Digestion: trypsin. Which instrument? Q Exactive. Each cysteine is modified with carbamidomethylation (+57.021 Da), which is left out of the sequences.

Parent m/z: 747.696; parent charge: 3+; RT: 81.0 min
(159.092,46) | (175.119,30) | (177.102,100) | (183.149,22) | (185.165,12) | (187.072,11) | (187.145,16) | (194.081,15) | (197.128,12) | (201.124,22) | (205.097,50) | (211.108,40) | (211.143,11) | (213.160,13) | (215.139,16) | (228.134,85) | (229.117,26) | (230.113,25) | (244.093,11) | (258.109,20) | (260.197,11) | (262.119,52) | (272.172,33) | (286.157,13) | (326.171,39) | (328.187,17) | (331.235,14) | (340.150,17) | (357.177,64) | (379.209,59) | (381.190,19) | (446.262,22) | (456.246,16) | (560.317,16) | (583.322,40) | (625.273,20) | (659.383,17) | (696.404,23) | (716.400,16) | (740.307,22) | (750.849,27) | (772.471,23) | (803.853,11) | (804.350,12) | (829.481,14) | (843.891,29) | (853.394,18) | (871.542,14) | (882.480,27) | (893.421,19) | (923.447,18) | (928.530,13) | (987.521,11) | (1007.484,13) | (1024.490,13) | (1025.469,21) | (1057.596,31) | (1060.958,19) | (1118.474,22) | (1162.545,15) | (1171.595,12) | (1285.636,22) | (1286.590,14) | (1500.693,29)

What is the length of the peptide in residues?
18 residues long.

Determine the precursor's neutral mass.
Neutral mass = 3 × (m/z − 1.00728) = 2240.066 Da.

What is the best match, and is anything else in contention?
VQEVVWSQDCQWLHDALK (high)

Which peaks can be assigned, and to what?
260.197: y2, 331.235: y3, 446.262: y4, 583.322: y5, 696.404: y6, 882.480: y7, 1500.693: y12, 750.849: y12++, 843.891: y13++, 893.421: y14++, 1007.484: y16++, 228.134: b2, 357.177: b3, 456.246: b4, 211.108: b2-NH3, 340.150: b3-NH3, 328.187: internal EVV, 159.092: imm(W)
Looks chimeric with: GFGFITQDGGGEDVFCHHTAINMDGFR, 4+, precursor 747.08. Ions: 175.119: y1, 205.097: b2, 262.119: b3, 379.209: y3, 625.273: y5, 923.447: y8, 1024.490: y9